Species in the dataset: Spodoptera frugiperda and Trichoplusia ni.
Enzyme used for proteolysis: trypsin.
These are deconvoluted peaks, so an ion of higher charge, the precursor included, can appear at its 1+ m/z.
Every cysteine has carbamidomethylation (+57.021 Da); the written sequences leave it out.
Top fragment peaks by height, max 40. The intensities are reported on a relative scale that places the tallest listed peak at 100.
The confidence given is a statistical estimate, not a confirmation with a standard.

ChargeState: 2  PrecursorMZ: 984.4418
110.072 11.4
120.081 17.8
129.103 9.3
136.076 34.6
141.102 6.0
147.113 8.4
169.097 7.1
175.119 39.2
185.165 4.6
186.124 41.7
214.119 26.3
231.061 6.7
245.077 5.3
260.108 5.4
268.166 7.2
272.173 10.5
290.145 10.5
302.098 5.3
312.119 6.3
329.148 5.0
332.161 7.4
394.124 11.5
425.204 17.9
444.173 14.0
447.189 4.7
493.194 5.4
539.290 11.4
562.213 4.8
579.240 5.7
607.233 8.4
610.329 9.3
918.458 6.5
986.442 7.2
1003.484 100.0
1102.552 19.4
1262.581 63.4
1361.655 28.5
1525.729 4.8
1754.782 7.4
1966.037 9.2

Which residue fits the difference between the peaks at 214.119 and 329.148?
Gap of 115.029 observed, consistent with residue mass 115.027 for aspartate (D).

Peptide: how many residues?
16 residues long.

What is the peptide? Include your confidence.
NVDDYVCVPSTWLEDR
Probability correct: 99%

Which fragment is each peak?
1003.484,y8+
1262.581,y10+
186.124,a2+
175.119,y1+
136.076,immonium Y
1361.655,y11+
214.119,b2+
1102.552,y9+
444.173,b4+
394.124,int. DDY
290.145,y2+
607.233,b5+
1754.782,y14+
231.061,int. DD
312.119,b3-NH3+
579.240,a5+
260.108,int. VC
493.194,int. VDDY
245.077,int. ED
329.148,b3+

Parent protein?
BEN domain-containing protein (LOC118277801, A0A9R0DH51, Spodoptera frugiperda), residues 30 to 45.

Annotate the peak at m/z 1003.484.
For m/z 1003.484, the assignment is y8+: the last 8 residues (PSTWLEDR), charge 1+.

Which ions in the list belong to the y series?
y1, y2, y8, y9, y10, y11 and y14.